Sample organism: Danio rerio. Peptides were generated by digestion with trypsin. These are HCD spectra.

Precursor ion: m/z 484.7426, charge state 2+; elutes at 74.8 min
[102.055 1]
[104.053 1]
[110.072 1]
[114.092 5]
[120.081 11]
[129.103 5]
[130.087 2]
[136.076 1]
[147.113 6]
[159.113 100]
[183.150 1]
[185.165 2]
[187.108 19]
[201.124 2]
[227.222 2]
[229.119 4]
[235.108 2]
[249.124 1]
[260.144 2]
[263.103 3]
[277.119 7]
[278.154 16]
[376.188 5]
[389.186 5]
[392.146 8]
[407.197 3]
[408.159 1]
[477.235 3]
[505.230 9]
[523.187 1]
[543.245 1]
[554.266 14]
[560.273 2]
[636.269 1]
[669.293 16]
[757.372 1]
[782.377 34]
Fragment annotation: a2 at 159.11, y6 at 782.38, b2 at 187.11, y5 at 669.29, y2 at 278.15, y4 at 554.27, imm. F at 120.08, internal-LDFE at 505.23, internal-DFE at 392.15, internal-FE at 277.12, y1 at 147.11, y3-H2O at 389.19, y1-H2O at 129.10, internal-LDF at 376.19, internal-LD at 229.12, y3 at 407.20, internal-DF at 263.10, internal-DF-CO at 235.11, y1-NH3 at 130.09, y2-H2O at 260.14, internal-LD-CO at 201.12, imm. M at 104.05, internal-DFEM at 523.19, internal-FE-CO at 249.12, internal-FEM at 408.16, imm. E at 102.06
Proposed peptides:
- SVLDFEMK | 99%
PTMs: none
Elemental formula: C43H69N9O14S
Calculated mass: 967.4685 Da
Error: +2.2 ppm
Intensity explained: 93%
Bond coverage: 6 of 7
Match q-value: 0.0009
Source protein: Phosphate-regulating neutral endopeptidase PHEX isoform X1 (phex, A0AC58IPQ3)
Position in protein: 270-277